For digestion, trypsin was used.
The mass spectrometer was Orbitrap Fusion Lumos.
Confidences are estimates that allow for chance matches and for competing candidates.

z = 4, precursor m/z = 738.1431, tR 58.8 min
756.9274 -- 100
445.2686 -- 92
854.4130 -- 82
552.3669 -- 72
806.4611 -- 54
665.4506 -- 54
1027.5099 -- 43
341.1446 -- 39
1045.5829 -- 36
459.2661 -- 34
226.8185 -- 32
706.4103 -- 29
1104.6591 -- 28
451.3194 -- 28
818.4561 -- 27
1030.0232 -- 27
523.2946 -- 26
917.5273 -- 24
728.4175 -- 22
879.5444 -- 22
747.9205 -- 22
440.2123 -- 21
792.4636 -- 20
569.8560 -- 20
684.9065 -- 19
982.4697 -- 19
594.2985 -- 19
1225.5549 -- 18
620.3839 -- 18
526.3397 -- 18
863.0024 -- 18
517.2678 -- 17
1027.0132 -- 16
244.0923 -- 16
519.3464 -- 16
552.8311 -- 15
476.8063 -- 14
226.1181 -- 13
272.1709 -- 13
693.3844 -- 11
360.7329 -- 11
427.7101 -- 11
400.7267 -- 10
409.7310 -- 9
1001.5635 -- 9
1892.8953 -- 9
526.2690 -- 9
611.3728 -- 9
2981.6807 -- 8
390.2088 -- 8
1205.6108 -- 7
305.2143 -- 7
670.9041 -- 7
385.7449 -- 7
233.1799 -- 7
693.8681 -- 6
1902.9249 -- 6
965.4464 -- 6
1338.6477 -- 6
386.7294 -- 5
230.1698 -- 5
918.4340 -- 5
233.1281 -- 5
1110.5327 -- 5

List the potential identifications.
- (+304.21)-GK(+304.21)GTVSTESGVLN(+0.98)QQPYGFNTR: fairly high

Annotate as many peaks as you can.
390.2088 -> y3 | 594.2985 -> y5 | 854.4130 -> y7 | 427.7101 -> y7²⁺ | 982.4697 -> y8 | 1110.5327 -> y9 | 1225.5549 -> y10 | 1338.6477 -> y11 | 476.8063 -> b4²⁺ | 526.3397 -> b5²⁺ | 569.8560 -> b6²⁺ | 620.3839 -> b7²⁺ | 684.9065 -> b8²⁺ | 728.4175 -> b9²⁺ | 756.9274 -> b10²⁺ | 806.4611 -> b11²⁺ | 863.0024 -> b12²⁺ | 965.4464 -> y8-NH3 | 611.3728 -> b7-H2O²⁺ | 747.9205 -> b10-H2O²⁺ | 305.2143 -> cleaved tag

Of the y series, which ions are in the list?
y3, y5, y7, y8, y9, y10 and y11.

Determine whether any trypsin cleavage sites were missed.
1 altogether: after K2.

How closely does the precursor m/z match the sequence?
The calculated m/z is 738.1445, so the error is -1.9 ppm.